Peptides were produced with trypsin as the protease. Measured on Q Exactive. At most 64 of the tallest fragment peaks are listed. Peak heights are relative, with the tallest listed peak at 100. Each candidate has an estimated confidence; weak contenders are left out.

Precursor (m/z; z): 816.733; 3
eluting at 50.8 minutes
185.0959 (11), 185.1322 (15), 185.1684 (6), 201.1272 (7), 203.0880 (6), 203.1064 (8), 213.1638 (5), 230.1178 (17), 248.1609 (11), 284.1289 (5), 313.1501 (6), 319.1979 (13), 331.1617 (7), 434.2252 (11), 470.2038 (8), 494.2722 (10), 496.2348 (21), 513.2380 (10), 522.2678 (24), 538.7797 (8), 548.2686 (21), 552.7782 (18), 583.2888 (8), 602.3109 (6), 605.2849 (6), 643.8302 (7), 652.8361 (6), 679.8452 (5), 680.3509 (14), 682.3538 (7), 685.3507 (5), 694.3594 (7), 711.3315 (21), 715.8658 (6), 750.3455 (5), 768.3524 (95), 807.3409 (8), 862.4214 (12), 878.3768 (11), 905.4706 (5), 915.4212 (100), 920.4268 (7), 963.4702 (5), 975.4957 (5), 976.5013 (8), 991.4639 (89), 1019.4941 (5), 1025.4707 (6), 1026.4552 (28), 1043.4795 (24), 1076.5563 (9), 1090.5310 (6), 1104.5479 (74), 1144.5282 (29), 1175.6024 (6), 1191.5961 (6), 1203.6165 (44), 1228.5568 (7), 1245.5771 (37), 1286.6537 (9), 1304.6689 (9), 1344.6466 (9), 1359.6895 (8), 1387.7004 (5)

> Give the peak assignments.
248.1609 y2, 319.1979 y3, 434.2252 y4, 548.2686 y5, 711.3315 y6, 768.3524 y7, 915.4212 y8, 1043.4795 y9, 1144.5282 y10, 1245.5771 y11, 1344.6466 y12, 522.2678 b5, 862.4214 b8, 991.4639 b9, 496.2348 b9++, 1104.5479 b10, 552.7782 b10++, 1203.6165 b11, 602.3109 b11++, 1304.6689 b12, 652.8361 b12++, 750.3455 y7-H2O, 1025.4707 y9-H2O, 1026.4552 y9-NH3, 513.2380 y9-H2O++, 1228.5568 y11-NH3, 1286.6537 b12-H2O, 643.8302 b12-H2O++, 1387.7004 b13-H2O, 694.3594 b13-H2O++, 494.2722 a5, 963.4702 a9, 1076.5563 a10, 185.0959 internal TT-H2O, 185.1684 internal IV-CO, 201.1272 internal VT, 203.1064 internal TT, 213.1638 internal IV, 230.1178 internal TQ, 313.1501 internal TTQ-H2O, 331.1617 internal TTQ, 470.2038 internal PGWE, 583.2888 internal PGWEI, 682.3538 internal PGWEIV

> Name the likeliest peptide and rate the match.
IAAEHPGWEIVTTQFGYNDATK
Estimated confidence: very high

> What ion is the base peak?
Peak at m/z 915.4212, assigned y8: the last 8 residues (FGYNDATK), charge 1+.

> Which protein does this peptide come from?
Autoinducer 2-binding protein LsrB (lsrB, Q7MB18), residues 177 to 198.